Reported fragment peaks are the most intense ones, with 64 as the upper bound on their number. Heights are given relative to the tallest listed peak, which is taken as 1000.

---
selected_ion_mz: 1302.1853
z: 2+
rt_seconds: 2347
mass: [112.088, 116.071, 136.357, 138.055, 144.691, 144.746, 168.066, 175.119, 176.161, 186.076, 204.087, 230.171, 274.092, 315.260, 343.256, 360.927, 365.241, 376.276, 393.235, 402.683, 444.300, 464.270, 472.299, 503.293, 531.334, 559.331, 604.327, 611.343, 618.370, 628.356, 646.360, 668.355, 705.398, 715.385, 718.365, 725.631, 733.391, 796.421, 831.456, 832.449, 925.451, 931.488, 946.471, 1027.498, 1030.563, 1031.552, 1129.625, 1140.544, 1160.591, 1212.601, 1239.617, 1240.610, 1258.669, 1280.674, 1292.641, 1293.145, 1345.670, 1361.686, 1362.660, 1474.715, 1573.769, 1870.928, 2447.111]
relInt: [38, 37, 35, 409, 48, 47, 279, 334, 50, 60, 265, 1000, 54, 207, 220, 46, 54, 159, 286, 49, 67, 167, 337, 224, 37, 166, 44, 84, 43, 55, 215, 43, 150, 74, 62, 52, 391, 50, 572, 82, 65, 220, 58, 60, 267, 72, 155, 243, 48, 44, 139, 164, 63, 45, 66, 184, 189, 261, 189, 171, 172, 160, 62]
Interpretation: [TMT6plex]-IESSSPTVVEGQTLDLNC[Carbamidomethyl]VVAR, 99%
Molecular formula: C107[13C]4H188N29[15N]O39S | Theoretical neutral mass: 2602.3475 Da | Precursor mass error: +3.3 ppm | Bond coverage: 16 of 21 | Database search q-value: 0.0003 | From protein: Basement membrane-specific heparan sulfate proteoglycan core protein (HSPG2, P98160) | Order taken from the database: P6-T7, G11-Q12, T13-L14, V19-A21
Ions assigned:
230.171 → cleaved tag
831.456 → y7
733.391 → b5
472.299 → b2
175.119 → y1
1030.563 → b8
343.256 → b1
931.488 → b7
646.360 → b4
315.260 → a1
1345.670 → y12
1573.769 → y14
1474.715 → y13
559.331 → b3
1129.625 → b9
705.398 → a5
715.385 → b5-H2O
444.300 → y4
1258.669 → b10
718.365 → y6
946.471 → y8
628.356 → b4-H2O
1160.591 → y10
604.327 → y5
112.088 → imm(R-NH3)
531.334 → a3

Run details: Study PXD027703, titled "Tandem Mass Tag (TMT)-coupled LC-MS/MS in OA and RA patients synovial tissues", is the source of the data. Sample origin: Homo sapiens. The sample: run type: fraction series; material: synovial tissue; mixed groups: rheumatoid arthritis pools and osteoarthritis pools; extract: high pH reversed-phase peptide fraction. enzyme=trypsin. Spectra were recorded on Q Exactive using HCD fragmentation.